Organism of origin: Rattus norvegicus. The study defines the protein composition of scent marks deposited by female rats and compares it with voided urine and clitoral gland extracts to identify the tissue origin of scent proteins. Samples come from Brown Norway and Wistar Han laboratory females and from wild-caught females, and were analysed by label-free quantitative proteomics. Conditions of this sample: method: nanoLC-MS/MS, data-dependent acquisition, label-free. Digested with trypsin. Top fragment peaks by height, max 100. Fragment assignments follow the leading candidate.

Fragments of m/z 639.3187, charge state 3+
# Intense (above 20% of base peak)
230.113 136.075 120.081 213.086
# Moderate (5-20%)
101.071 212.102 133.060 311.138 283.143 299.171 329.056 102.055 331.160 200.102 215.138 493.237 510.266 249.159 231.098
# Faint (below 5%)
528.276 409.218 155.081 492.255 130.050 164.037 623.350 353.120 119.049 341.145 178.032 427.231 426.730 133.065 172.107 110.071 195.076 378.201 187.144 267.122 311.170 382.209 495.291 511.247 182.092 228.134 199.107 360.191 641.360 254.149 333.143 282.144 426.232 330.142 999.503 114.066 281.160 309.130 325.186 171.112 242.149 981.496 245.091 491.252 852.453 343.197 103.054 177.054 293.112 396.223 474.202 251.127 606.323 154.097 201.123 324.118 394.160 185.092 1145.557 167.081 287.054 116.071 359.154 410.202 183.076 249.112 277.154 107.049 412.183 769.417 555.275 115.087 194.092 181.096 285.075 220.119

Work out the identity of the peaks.
a1 at 101.07 | immonium E at 102.06 | immonium F at 120.08 | y1 at 133.06 | immonium Y at 136.08 | int(AV) at 171.11 | a2 at 172.11 | int(TP-18) at 181.10 | b2-18 at 182.09 | b2-17 at 183.08 | int(TI-28) at 187.14 | int(TP) at 199.11 | b2 at 200.10 | y2-18 at 212.10 | y2-17 at 213.09 | int(TI) at 215.14 | int(VQ) at 228.13 | y2 at 230.11 | int(TE) at 231.10 | int(IQ) at 242.15 | int(YL-28) at 249.16 | int(YL) at 277.15 | b3-18 at 281.16 | b3-17 at 282.14 | int(YF-28) at 283.14 | int(EY) at 293.11 | b3 at 299.17 | int(YF) at 311.14 | int(QTI-18) at 325.19 | y3 at 331.16 | int(QTE-18) at 341.15 | int(QTI) at 343.20 | int(QTE) at 359.15 | int(YLT-18) at 360.19 | int(YLT) at 378.20 | int(TEY) at 394.16 | b4-18 at 409.22 | b4-17 at 410.20 | y4-18 at 426.23 | b4 at 427.23 | int(YFY) at 474.20 | b5-18 at 510.27 | b5-17 at 511.25 | b5 at 528.28 | b6-18 at 623.35 | b6 at 641.36 | b7 at 769.42 | b8-18 at 852.45 | b9-18 at 981.50 | b9 at 999.50

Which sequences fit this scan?
- QAVQTIQTEYFYLTPN [almost certain, 99%]

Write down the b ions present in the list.
b2, b3, b4, b5, b6, b7 and b9.

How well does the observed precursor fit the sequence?
Since the calculated m/z is 639.3194, the error works out to -1.1 ppm.

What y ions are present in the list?
y1, y2 and y3.

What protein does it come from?
Alpha-1-acid glycoprotein (Orm1, P02764), residues 58 to 73.